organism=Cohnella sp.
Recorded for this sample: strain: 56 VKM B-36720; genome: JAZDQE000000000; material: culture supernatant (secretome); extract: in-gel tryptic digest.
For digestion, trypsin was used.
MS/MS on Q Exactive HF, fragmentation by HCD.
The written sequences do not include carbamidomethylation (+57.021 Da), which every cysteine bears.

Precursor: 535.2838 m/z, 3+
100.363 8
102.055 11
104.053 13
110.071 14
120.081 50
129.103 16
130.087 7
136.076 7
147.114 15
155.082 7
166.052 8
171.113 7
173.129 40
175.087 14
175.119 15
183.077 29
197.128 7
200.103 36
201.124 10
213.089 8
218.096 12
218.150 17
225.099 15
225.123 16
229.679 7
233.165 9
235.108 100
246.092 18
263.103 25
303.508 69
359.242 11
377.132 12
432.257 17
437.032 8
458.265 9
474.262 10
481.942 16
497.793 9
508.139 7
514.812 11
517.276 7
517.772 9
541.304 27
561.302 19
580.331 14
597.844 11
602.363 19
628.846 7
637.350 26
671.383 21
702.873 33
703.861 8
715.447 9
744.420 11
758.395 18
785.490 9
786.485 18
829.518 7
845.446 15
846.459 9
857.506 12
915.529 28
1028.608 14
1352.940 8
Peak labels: 102.06 [E immonium] | 104.05 [M immonium] | 175.12 [y1+] | 183.08 [b2-NH3+] | 200.10 [b2+] | 359.24 [y3+] | 377.13 [int. MNM] | 458.27 [y8++] | 474.26 [y4+] | 514.81 [y9++] | 580.33 [y10++] | 602.36 [y5+] | 628.85 [y11-NH3++] | 637.35 [y11++] | 702.87 [y12++] | 715.45 [y6+] | 758.40 [y13-NH3++] | 786.49 [y7+] | 915.53 [y8+] | 1028.61 [y9+]
Best match: AQMNMIEAIKDALR (secure)
Molecular formula: C67H118N20O21S2 | Precursor error: +4.6 ppm | Explained intensity: 32% | Backbone bonds with an ion: 11 of 13 | Protein: Alpha-ketoacid dehydrogenase subunit beta (KB449_11985, A0ABT6TFT4) | Protein positions: 2-15 | Neutral mass: 1602.830 Da | Stretches of unproven order: A1-Q2, A12-L13